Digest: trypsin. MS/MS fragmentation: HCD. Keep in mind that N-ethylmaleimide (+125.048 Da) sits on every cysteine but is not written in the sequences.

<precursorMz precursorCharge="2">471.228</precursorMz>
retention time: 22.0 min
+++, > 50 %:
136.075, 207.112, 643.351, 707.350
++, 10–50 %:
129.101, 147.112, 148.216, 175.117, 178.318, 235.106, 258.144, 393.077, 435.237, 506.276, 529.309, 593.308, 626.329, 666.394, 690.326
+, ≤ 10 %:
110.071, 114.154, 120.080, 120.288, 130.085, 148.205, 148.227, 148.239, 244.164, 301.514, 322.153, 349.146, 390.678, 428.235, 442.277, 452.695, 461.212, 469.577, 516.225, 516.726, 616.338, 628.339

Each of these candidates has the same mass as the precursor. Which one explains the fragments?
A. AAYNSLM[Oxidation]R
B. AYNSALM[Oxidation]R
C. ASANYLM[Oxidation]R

The peptide is AYNSALM[Oxidation]R (B). Matching b and y ions: 3 for A, 8 for B and 3 for C.

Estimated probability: 99%
Fragment annotation:
| m/z | ion |
|---|---|
| 136.075 | immonium Y |
| 175.117 | y1 |
| 207.112 | a2 |
| 235.106 | b2 |
| 322.153 | y2 |
| 349.146 | b3 |
| 435.237 | y3 |
| 442.277 | y4-CH4SO |
| 506.276 | y4 |
| 529.309 | y5-CH4SO |
| 593.308 | y5 |
| 643.351 | y6-CH4SO |
| 690.326 | y6-NH3 |
| 707.350 | y6 |